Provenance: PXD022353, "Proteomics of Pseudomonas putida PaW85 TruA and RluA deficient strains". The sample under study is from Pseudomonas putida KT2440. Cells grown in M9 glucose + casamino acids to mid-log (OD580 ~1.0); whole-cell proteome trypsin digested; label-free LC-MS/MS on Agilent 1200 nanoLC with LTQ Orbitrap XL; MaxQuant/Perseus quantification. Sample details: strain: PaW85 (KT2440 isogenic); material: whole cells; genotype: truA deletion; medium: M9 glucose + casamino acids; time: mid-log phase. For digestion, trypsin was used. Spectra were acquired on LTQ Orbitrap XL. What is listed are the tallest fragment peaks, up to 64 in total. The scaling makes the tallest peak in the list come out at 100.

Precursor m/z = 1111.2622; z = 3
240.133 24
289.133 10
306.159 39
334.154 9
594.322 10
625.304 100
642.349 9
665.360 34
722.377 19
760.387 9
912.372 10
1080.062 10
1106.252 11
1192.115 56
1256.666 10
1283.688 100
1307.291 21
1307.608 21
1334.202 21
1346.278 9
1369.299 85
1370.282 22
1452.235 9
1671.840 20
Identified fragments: [(1283.688, "y11+"), (642.349, "y11++"), (1671.840, "y14+"), (1192.115, "y21++"), (1334.202, "y24++"), (594.322, "b5+"), (665.360, "b6+"), (722.377, "b7+"), (1256.666, "b23-NH3++")]
Interpretation: [Gln->pyro-Glu]-QLIQQAGVKPGTEITLWAMPVQRPYNPNAK (45%) or [Gln->pyro-Glu]-QLLQQAGVKPGTEITLWAMPVQRPYNPNAK (15%)
These differ only by I and L, which have the same mass.